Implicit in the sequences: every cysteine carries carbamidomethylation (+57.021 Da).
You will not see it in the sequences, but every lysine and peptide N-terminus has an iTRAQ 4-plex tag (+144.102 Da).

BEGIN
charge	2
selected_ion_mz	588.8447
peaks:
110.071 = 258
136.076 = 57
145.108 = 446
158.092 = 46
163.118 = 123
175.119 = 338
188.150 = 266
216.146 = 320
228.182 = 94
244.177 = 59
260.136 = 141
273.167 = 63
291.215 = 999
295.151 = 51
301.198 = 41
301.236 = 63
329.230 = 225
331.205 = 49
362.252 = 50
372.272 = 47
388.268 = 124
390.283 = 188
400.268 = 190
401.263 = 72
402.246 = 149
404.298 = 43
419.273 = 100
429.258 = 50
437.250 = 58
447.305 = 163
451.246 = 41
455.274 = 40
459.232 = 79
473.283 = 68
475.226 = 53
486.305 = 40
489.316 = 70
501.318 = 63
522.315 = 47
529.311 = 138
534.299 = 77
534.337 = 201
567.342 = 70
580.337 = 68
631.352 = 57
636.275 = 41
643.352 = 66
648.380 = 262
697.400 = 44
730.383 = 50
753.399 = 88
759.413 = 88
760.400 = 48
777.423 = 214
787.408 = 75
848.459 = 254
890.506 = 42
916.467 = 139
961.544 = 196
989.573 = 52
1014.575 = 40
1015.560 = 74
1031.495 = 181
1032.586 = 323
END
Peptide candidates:
  ALAENSGVK (very high)
Precursor error: -0.4 ppm; Share of listed intensity explained: 57%; Measured neutral mass: 1175.675 Da; Residues the ladder does not order: none
Explained peaks: 291.215 [y1], 145.108 [tag ion], 216.146 [b1], 188.150 [a1], 648.380 [y5], 848.459 [y7], 329.230 [b2], 777.423 [y6], 534.337 [y4], 961.544 [y8], 400.268 [b3], 390.283 [y2], 447.305 [y3], 529.311 [b4], 759.413 [y6-H2O], 787.408 [b7], 580.337 [prec-NH3++], 643.352 [b5], 301.236 [a2], 501.318 [a4], 631.352 [y5-NH3], 730.383 [b6], 760.400 [y6-NH3], 372.272 [a3]

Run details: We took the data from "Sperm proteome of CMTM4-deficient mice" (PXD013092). organism=Mus musculus. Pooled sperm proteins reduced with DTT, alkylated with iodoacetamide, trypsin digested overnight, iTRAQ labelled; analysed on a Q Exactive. Sample details: material: sperm; itraq mix: Cmtm4 knockout and wild type. Digestion enzyme: trypsin. The experiment used Q Exactive as its mass spectrometer.